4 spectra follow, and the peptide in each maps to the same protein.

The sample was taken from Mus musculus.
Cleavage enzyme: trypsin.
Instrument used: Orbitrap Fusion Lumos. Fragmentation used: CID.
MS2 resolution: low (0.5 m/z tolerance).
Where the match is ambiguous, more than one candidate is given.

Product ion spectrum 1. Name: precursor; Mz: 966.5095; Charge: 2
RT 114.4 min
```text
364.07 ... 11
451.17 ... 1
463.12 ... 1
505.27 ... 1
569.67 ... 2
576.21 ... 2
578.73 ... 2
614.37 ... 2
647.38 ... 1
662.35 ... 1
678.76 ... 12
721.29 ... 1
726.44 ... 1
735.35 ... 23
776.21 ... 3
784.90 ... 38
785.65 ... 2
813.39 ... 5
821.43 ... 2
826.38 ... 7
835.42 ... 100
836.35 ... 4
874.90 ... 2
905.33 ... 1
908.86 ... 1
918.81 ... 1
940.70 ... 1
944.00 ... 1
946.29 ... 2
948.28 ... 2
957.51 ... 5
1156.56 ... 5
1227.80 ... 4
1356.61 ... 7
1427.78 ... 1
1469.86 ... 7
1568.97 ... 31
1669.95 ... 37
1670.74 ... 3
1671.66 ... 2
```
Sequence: [+304.2071]-SIAANM[+15.9949]TFAEIVTPF
Probability: 99%
Annotation: y3 +TPF = 364.07, y7 = 776.21, b4 = 647.38, b8 = 1156.56, b9 +A = 1227.80, b11 +EI = 1469.86, b12 +V = 1568.97, b13 +T = 1669.95, parent-H2O++ = 957.51

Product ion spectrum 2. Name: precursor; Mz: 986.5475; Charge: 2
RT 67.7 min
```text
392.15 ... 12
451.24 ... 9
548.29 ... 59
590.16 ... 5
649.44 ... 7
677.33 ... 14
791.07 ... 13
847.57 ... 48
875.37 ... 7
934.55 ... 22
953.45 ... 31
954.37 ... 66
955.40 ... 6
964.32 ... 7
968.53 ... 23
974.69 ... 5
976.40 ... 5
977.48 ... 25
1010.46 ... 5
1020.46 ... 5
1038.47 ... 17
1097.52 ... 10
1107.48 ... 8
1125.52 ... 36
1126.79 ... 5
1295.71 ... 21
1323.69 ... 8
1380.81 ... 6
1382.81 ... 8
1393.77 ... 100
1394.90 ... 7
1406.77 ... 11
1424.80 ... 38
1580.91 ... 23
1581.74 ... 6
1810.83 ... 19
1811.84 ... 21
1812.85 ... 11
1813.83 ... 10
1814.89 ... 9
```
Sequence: [+304.2071]-SPTSPTYSPTTPK[+304.2071]
Probability: 99%
Annotation: y1 +K[+304.2071] = 451.24, y2 +P = 548.29, y5 +PTT = 847.57, y6 +S = 934.55, y7 +Y = 1097.52, y9 +PT = 1295.71, y10 +S = 1382.81, y12 +PT = 1580.91, y12++ = 791.07, b1 +[+304.2071]-S = 392.15, b3 +PT = 590.16, b4 +S = 677.33, b6 +PT = 875.37, b7 +Y = 1038.47, b8 +S = 1125.52, b10 +PT = 1323.69, b11 +T = 1424.80, b7-H2O = 1020.46, b8-H2O = 1107.48, b11-H2O = 1406.77, a7 = 1010.46, parent-H2O++ = 977.48, y12 13C = 1581.74

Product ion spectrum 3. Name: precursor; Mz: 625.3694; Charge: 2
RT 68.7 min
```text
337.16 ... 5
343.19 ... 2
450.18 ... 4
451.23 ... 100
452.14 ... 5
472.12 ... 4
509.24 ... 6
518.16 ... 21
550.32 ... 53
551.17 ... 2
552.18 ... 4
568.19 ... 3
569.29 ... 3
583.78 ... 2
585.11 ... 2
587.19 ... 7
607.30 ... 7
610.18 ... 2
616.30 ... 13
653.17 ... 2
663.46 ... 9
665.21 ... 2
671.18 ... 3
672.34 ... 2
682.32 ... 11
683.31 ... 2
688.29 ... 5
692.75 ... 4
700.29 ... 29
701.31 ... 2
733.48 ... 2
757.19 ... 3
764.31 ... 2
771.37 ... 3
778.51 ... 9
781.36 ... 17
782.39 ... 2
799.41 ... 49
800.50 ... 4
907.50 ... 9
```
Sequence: TLQEDLVK[+304.2071]
Probability: 99%
Annotation: y1 +K[+304.2071] = 451.23, y2 +V = 550.32, y3 +L = 663.46, y4 +D = 778.51, y5 +E = 907.50, y6++ +Q = 518.16, b3 +TLQ = 343.19, b4 +E = 472.12, b5 +D = 587.19, b6 +L = 700.29, b7 +V = 799.41, b5-H2O = 569.29, b6-H2O = 682.32, b7-H2O = 781.36, a7 = 771.37, parent-H2O++ = 616.30, y1 13C = 452.14, y2 13C = 551.17, b6 13C = 701.31, b7 13C = 800.50

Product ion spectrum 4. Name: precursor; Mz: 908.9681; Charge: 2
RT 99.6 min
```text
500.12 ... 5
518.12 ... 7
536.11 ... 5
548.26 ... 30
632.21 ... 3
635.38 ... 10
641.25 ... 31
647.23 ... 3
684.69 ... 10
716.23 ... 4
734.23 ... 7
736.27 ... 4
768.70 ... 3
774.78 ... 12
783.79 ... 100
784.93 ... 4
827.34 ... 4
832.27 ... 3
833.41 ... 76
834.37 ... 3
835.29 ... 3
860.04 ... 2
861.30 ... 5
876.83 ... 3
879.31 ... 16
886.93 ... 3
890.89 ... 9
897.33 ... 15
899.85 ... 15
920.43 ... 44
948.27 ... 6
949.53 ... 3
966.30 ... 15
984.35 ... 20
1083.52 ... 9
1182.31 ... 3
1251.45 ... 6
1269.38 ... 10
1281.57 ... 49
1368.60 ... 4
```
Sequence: YSPTSPTYSPTSPK[+304.2071]
Probability: 99%
Annotation: y2 +PK[+304.2071] = 548.26, y3 +S = 635.38, y4 +T = 736.27, y5 +P = 833.41, y6 +S = 920.43, y7 +Y = 1083.52, y9 +PT = 1281.57, y9++ = 641.25, y10 +S = 1368.60, y10++ = 684.69, y12++ +PT = 783.79, y13++ +S = 827.34, b5 = 536.11, b7 +PT = 734.23, b8 +Y = 897.33, b9 +S = 984.35, b11 +PT = 1182.31, b12 +S = 1269.38, y9-H2O++ = 632.21, y12-H2O++ = 774.78, b5-H2O = 518.12, b7-H2O = 716.23, b8-H2O = 879.31, b9-H2O = 966.30, b12-H2O = 1251.45, parent-H2O++ = 899.85, y5 13C = 834.37

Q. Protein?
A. DNA-directed RNA polymerase II subunit RPB1 (Polr2a, P08775).